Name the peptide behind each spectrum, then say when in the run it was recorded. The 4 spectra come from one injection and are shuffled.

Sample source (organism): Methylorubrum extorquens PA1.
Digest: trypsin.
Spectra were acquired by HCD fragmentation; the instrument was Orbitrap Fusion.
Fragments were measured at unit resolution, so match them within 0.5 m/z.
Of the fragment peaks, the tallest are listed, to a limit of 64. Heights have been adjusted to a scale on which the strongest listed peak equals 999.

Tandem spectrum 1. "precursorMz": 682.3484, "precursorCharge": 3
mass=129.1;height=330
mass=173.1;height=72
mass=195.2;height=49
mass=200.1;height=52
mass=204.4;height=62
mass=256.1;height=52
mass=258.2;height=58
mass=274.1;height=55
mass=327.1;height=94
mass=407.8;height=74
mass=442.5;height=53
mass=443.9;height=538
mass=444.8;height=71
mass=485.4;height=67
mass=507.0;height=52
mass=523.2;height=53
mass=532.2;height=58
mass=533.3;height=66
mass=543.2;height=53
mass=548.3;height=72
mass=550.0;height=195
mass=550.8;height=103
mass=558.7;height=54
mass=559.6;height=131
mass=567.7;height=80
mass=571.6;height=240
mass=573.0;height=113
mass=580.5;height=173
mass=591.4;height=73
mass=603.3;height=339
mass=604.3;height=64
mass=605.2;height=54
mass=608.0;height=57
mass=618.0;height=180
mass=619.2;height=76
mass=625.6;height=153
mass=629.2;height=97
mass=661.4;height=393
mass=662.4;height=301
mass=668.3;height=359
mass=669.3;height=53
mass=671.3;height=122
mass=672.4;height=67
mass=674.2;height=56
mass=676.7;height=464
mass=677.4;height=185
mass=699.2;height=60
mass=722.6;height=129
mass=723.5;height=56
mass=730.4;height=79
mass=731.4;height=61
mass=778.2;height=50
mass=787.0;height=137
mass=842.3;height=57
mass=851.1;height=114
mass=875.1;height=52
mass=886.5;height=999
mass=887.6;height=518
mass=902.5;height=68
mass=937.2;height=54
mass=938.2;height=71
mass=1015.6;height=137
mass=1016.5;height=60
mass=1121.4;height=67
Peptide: (carb)-ETAKEQTAKEPSVAQSAAR (0.85)
Assignments: y9 or y17(2+) 886.5; y9(2+) 443.9; precursor-H2O(3+) 676.7; y6 603.3; b10(2+) 580.5; y15(2+) 787.0; y10 1015.6; y14(2+) 722.6; y16(2+) 851.1; b11(2+) 629.2; b3-H2O 327.1; y16(3+) 567.7; b6 730.4; b1 173.1; b8 902.5; y6 isotope 604.3; y10 isotope 1016.5; y5 532.2; y12(2+) 608.0; b2 274.1; y18(2+) 937.2; b2-H2O 256.1
RT (min): 22.3

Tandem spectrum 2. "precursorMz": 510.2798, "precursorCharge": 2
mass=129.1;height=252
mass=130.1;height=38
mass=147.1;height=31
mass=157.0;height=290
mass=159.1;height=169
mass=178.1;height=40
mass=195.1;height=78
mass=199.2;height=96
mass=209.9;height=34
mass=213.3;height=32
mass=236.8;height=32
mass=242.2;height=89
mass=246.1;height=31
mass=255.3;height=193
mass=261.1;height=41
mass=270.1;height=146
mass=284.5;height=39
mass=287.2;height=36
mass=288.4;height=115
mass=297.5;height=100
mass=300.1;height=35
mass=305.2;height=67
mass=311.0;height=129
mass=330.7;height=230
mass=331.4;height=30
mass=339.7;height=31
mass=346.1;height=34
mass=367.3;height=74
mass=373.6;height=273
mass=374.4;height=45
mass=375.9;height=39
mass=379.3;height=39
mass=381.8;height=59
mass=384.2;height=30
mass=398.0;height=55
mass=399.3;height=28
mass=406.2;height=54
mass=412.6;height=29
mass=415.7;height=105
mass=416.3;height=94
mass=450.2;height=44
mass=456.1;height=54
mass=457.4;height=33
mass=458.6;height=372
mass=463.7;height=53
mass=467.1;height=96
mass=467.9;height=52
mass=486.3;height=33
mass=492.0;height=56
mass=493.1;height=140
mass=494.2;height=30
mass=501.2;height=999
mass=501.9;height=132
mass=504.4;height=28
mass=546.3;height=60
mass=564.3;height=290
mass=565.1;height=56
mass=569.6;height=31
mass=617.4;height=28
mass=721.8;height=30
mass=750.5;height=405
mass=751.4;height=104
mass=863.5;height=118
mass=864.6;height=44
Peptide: (carb)-LLWASTGTK (0.90)
Assignments: precursor-H2O(2+) 501.2; y7 750.5; y6 564.3; b1 157.0; a1 or y1-H2O 129.1; imm W 159.1; b2 270.1; y5 493.1; y8 863.5; y7 isotope 751.4; a2 242.2; y3 305.2; y6-H2O 546.3; y4 406.2; y8 isotope 864.6; y3-H2O 287.2; y1 147.1; y5 isotope 494.2
RT (min): 84.7

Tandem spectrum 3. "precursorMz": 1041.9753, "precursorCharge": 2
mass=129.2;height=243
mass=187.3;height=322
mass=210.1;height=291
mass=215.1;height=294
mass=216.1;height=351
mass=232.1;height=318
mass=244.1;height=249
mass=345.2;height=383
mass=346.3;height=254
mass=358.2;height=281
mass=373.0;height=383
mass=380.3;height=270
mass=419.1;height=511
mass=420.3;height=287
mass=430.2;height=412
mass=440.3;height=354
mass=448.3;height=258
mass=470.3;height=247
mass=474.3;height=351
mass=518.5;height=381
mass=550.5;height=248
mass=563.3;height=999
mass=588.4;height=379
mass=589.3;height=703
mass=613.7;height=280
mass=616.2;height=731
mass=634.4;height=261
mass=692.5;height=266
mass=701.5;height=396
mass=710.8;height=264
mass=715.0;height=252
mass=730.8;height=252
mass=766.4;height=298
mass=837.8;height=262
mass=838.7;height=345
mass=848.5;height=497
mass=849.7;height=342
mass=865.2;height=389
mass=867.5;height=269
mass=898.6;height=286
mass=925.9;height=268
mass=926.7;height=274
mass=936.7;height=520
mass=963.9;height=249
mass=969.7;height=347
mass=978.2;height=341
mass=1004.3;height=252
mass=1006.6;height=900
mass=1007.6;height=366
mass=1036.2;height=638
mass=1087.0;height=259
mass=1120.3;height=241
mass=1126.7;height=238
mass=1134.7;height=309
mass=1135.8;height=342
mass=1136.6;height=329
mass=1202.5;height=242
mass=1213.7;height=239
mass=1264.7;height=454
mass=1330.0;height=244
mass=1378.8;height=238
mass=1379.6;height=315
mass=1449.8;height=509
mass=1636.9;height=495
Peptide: SGAMTDAADQEASFLNELGR (0.99)
Assignments: b6 563.3; y9 1006.6; y13 1449.8; y7 848.5; b5-H2O 430.2; y6 701.5; y3 345.2; y5 588.4; y9 isotope 1007.6; b3 216.1; y4 474.3; y10 1135.8; y2 232.1; y2-NH3 215.1; b7 634.4; b5 448.3; y12 1378.8
RT (min): 81.8

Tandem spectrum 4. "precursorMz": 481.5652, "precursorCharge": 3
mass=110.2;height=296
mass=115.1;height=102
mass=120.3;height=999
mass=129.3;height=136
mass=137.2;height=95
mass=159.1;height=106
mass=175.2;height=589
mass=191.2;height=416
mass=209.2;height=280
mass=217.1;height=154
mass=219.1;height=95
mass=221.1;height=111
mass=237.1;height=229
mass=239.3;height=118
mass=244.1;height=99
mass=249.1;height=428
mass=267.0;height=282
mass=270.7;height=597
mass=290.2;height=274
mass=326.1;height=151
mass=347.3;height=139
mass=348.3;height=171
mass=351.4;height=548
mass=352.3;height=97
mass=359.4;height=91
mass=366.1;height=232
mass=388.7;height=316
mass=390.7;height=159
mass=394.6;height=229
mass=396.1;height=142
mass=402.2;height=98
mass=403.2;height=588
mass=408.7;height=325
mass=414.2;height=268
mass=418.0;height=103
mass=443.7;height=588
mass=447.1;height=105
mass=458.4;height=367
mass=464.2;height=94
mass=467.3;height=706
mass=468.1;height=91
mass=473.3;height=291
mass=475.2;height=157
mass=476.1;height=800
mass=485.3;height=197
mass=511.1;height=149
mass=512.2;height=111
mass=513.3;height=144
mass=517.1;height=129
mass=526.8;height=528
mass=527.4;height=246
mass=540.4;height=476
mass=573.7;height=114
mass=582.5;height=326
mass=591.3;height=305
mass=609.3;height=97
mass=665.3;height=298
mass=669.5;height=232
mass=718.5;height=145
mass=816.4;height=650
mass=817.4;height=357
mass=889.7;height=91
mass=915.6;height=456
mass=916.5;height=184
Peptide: (carb)-AFEHVFEHLDR (0.85)
Assignments: imm F 120.3; y6 816.4; y4(2+) 270.7; y1 175.2; y3 403.2; y8(2+) 526.8; y4 540.4; y7 915.6; y7(2+) 458.4; y6 isotope 817.4; y6(2+) 408.7; y9(2+) 591.3; imm H 110.2; y2 290.2; y5 669.5; y7 isotope 916.5; b1 115.1; b5-H2O 609.3
RT (min): 69.8